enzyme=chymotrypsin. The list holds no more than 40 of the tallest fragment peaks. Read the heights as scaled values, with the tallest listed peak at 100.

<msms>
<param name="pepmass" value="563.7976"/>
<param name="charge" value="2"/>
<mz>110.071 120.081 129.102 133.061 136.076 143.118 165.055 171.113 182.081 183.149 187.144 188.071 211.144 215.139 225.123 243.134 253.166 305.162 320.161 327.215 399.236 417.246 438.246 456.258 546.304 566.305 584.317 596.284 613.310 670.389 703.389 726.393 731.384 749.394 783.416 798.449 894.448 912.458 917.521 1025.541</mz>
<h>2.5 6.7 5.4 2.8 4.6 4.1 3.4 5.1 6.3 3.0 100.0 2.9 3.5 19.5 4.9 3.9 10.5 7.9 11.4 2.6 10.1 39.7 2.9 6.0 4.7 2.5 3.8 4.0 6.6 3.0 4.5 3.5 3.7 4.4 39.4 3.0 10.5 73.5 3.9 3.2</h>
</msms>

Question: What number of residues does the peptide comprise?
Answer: Its length is 9 residues.

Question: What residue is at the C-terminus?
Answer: Y = tyrosine.

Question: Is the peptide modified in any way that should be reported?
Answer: No.

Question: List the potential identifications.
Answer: TLEGIRQFY (prob. 99%)

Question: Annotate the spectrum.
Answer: 182.08 (y1) | 613.31 (y4) | 726.39 (y5) | 783.42 (y6) | 912.46 (y7) | 1025.54 (y8) | 215.14 (b2) | 670.39 (b6) | 798.45 (b7) | 596.28 (y4-NH3) | 894.45 (y7-H2O) | 187.14 (a2) | 143.12 (int. GI-CO) | 171.11 (int. GI) | 225.12 (int. LE-H2O) | 243.13 (int. LE) | 327.22 (int. GIR) | 456.26 (int. EGIR) | 120.08 (imm(F)) | 136.08 (imm(Y))

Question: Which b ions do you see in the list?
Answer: b2, b6 and b7.

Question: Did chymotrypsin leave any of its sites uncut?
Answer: The missed-cleavage count is 2, with no cut after L2 and F8.

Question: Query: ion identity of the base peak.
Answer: The signal at m/z 187.144 corresponds to a2, namely the first 2 residues (TL), charge 1+, minus CO.